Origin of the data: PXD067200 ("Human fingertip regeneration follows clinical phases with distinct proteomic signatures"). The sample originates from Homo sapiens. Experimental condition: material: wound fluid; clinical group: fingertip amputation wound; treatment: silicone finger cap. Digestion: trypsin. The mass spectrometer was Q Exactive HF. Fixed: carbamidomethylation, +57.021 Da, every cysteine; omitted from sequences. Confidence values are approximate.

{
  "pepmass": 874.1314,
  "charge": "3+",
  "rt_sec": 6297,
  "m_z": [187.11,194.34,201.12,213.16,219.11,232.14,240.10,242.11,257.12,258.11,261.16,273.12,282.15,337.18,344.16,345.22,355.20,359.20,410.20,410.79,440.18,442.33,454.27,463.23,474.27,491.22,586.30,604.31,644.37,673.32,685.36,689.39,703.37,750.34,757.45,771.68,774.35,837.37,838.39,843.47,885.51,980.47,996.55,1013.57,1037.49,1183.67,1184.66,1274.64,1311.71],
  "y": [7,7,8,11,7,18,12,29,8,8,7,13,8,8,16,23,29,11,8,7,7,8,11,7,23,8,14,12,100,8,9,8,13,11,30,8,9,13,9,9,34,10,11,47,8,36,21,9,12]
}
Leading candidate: GSQAFLVSIYNEQGIQQIGLELGR (0.99)
PTMs: none
Chemical formula: C116H186N32O37
Calculated monoisotopic mass: 2619.3657 Da
Explained intensity: 66%
Backbone bonds with an ion: 14 of 23
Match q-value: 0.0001
Source protein: Collagen alpha-1(V) chain (COL5A1, P20908)
Position in protein: 111-134
Protein's organism: Homo sapiens
Measured neutral mass: 2619.372 Da
Stretches of unproven order: G1-Q3, S8-E12, G14-I15, G19-L20, G23-R24
Labelled peaks: y2 (232.14); y3 (345.22); y4 (474.27); y6 (644.37); y7 (757.45); y8 (885.51); y9 (1013.57); y11 (1183.67); y12 (1311.71); b3 (273.12); b4 (344.16); b5 (491.22); b6 (604.31); b7 (703.37); y9-NH3 (996.55); b6-H2O (586.30); b7-H2O (685.36); a5 (463.23); int(VS) (187.11); int(SI) (201.12); int(LV) (213.16); int(AF) (219.11); int(EQ-H2O) (240.10); int(QQ) (257.12); int(EQ) (258.11); int(FL) (261.16)